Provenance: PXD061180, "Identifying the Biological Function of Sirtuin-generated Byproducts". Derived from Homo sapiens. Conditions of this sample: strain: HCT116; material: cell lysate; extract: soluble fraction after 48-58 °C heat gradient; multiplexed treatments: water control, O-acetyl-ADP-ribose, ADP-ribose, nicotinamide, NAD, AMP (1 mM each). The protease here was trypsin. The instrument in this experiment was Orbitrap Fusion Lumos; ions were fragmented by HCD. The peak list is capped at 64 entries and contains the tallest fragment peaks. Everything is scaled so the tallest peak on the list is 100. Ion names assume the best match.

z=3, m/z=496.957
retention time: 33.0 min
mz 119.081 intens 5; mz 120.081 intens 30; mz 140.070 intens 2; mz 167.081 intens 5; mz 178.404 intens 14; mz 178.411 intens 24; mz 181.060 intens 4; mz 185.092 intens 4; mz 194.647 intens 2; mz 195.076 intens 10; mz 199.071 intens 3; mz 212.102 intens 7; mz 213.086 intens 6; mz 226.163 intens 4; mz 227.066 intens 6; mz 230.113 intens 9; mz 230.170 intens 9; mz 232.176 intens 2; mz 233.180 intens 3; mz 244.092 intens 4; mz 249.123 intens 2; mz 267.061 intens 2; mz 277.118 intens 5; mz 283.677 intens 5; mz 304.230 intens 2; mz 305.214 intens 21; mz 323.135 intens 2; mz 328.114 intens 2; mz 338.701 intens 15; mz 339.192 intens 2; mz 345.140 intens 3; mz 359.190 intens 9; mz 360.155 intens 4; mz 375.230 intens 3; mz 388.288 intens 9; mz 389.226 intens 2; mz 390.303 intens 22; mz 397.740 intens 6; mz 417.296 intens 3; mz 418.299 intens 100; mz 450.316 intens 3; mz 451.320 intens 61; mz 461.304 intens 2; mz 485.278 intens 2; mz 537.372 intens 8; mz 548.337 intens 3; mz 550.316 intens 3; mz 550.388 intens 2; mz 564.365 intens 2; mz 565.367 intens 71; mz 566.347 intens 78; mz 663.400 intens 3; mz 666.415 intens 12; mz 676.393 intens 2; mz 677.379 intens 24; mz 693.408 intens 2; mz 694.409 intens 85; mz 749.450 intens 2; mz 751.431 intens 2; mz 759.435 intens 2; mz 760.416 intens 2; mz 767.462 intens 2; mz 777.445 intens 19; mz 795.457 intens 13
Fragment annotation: 451.320 y1 +K[TMTpro]; 226.163 y1(2+); 566.347 y2 +D; 283.677 y2(2+); 418.299 b1 +[TMTpro]-I; 565.367 b2 +F; 694.409 b3 +E; 795.457 b4 +T; 548.337 y2-H2O; 677.379 y3-NH3; 338.701 y3-H2O(2+); 339.192 y3-NH3(2+); 389.226 y4-H2O(2+); 676.393 b3-H2O; 777.445 b4-H2O; 390.303 a1; 537.372 a2; 666.415 a3; 767.462 a4; 212.102 int TQ-H2O; 230.113 int TQ; 244.092 int QD; 249.123 int FE-CO; 277.118 int FE; 345.140 int TQD; 120.081 Imm-F; 305.214 cleaved tag
First choice: [TMTpro]-IFETQDK[TMTpro]
Conf.: 0.95
Mods: a TMTpro tag on the N-terminus and a TMTpro tag on K7
Molecular formula: C55[13C]14H111N11[15N]4O20
Calculated mass: 1487.8481 Da
Cleavages seen: 6 of 6
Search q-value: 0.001
Order taken from the database: none